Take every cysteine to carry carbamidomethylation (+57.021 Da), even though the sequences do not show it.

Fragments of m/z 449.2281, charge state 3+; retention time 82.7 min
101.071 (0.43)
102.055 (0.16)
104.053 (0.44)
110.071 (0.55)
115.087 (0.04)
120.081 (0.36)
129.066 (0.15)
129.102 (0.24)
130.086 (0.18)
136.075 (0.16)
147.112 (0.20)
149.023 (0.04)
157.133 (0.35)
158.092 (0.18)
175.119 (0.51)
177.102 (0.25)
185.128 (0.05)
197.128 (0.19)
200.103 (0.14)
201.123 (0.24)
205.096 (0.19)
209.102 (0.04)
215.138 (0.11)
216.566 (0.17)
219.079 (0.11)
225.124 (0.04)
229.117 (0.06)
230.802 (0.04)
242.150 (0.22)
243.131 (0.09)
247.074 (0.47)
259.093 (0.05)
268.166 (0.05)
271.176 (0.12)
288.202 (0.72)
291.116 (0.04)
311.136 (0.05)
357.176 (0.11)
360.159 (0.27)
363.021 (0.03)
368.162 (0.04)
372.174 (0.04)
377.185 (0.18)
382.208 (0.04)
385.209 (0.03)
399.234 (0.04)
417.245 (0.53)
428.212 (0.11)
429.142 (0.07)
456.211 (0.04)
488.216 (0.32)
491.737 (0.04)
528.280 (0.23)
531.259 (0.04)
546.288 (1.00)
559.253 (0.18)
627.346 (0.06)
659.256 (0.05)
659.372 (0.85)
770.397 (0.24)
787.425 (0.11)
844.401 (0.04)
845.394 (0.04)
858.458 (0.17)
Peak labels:
  175.119 y1
  288.202 y2
  417.245 y3
  546.288 y4
  659.372 y5
  787.425 y6
  858.458 y7
  247.074 b2
  360.159 b3
  488.216 b4
  559.253 b5
  158.092 y1-NH3
  271.176 y2-NH3
  399.234 y3-H2O
  528.280 y4-H2O
  770.397 y6-NH3
  385.209 y6-H2O^2
  219.079 a2
  531.259 a5
  200.103 internal QA
  201.123 internal DL-CO
  215.138 internal LE-CO
  225.124 internal LE-H2O
  229.117 internal DL
  242.150 internal LQ
  243.131 internal LE
  259.093 internal EE
  357.176 internal DLQ
  372.174 internal LEE
  428.212 internal DLQA
  101.071 imm Q
  102.055 imm E
  104.053 imm M
Top candidate: MDLQAQLEELR
Confidence: very likely
Elemental formula: C56H96N16O20S; Calculated monoisotopic mass: 1344.6708 Da; Matched intensity: 68%; Cleavages seen: 9 of 10; Organism: Streptococcus mutans; Measured neutral mass: 1344.662 Da

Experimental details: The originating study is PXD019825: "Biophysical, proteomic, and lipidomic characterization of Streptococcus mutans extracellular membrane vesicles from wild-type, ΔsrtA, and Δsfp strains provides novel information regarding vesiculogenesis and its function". Sample species: Streptococcus mutans serotype C. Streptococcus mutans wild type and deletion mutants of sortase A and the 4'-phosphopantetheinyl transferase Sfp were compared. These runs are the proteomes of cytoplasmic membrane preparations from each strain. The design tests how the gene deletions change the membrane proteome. Experimental condition: material: cytoplasmic membrane; medium: Terleckyj defined medium; genotype: srtA deletion. Cleavage enzyme: trypsin. Measurements were performed with Q Exactive HF as the instrument.